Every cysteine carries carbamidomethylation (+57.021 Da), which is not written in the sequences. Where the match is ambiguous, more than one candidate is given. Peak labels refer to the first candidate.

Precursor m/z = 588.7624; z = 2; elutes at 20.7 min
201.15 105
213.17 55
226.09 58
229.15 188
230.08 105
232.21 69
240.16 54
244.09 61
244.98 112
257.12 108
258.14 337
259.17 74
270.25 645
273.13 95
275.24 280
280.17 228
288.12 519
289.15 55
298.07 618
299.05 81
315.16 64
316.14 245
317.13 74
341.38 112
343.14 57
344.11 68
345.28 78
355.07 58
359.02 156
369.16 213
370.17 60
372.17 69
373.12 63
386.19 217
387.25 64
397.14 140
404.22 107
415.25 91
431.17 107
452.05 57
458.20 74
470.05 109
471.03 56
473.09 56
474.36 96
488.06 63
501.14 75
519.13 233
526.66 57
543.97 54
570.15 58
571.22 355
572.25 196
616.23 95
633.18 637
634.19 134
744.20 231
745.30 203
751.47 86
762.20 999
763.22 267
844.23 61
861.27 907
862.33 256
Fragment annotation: y3+ +EQK at 404.22; y4+ +D at 519.13; y5+ +N at 633.18; y6+ +E at 762.20; y7+ +V at 861.27; y7++ at 431.17; b2+ +EW at 316.14; b3+ +V at 415.25; y2-H2O+ at 257.12; y4-H2O+ at 501.14; y6-H2O+ at 744.20; y7-NH3+ at 844.23; b2-H2O+ at 298.07; b3-H2O+ at 397.14; a2+ at 288.12; y5+ M+1 at 634.19; y6+ M+1 at 763.22; y7+ M+1 at 862.33
Ranking:
1. EWVENDEQK	near certain, 99%
Elemental formula: C50H73N13O20; Calculated monoisotopic mass: 1175.5095 Da; Error: +0.6 ppm; Share of listed intensity explained: 51%; Protein's organism: Bacillus subtilis; Neutral mass: 1175.510 Da; Residues the ladder does not order: E1-W2, E7-K9

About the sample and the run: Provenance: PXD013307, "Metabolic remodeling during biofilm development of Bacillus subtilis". The sample was taken from Bacillus subtilis subsp. subtilis NCIB 3610 = ATCC 6051 = DSM 10. Recorded for this sample: strain: NCIB 3610; material: pellicle biofilm cells; time: 32 h. Proteins were proteolysed with trypsin. Fragmented using HCD. Fragments were measured at unit resolution, so match them within 0.5 m/z.